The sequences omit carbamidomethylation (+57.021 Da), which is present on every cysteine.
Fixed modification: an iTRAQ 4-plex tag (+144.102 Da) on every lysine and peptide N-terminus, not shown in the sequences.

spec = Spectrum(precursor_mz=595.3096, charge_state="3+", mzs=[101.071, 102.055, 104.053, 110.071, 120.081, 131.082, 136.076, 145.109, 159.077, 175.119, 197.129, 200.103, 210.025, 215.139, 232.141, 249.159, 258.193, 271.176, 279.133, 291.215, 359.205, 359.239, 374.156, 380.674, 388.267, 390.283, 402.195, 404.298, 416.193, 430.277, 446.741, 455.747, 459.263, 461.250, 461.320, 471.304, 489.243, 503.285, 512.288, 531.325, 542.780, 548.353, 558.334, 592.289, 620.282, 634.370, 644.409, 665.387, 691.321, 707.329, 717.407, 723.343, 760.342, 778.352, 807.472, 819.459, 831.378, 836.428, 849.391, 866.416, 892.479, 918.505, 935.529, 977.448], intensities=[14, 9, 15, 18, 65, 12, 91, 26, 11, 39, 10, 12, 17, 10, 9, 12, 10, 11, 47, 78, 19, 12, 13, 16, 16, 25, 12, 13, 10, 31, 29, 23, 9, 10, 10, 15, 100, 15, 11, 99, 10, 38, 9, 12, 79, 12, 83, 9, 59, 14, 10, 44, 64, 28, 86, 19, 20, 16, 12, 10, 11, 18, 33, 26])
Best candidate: ASGEMASAQYITAALR
Probability: 0.99
Modified residues: only the fixed ones
Calculated monoisotopic mass: 1782.9056 Da
Error: +0.8 ppm
Bonds covered: 11 of 15
Protein match: Ubiquitin carboxyl-terminal hydrolase 14 (Usp14, Q9JMA1)
Protein positions: 142-157
Organism: Mus musculus
Order not shown by the fragments: A1-E4, A14-L15
Fragment assignments:
* 101.071 = Q immonium
* 102.055 = E immonium
* 104.053 = M immonium
* 131.082 = internal AS-CO
* 136.076 = Y immonium
* 145.109 = intact tag
* 159.077 = internal AS
* 175.119 = y1+
* 197.129 = internal IT-H2O
* 200.103 = internal AQ
* 215.139 = internal IT
* 271.176 = y2-NH3+
* 359.239 = y3+
* 430.277 = y4+
* 459.263 = y8-H2O++
* 461.250 = a4+
* 489.243 = b4+
* 531.325 = y5+
* 592.289 = a5+
* 620.282 = b5+
* 644.409 = y6+
* 691.321 = b6+
* 760.342 = b7-H2O+
* 778.352 = b7+
* 807.472 = y7+
* 831.378 = b8-H2O+
* 849.391 = b8+
* 918.505 = y8-NH3+
* 935.529 = y8+
* 977.448 = b9+

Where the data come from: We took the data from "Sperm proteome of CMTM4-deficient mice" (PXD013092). The sample derives from Mus musculus. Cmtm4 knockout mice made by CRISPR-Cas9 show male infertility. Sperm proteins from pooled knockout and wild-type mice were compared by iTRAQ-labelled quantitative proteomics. Sample details: material: sperm; itraq mix: Cmtm4 knockout and wild type. Proteolysis was carried out with trypsin. Run on Q Exactive.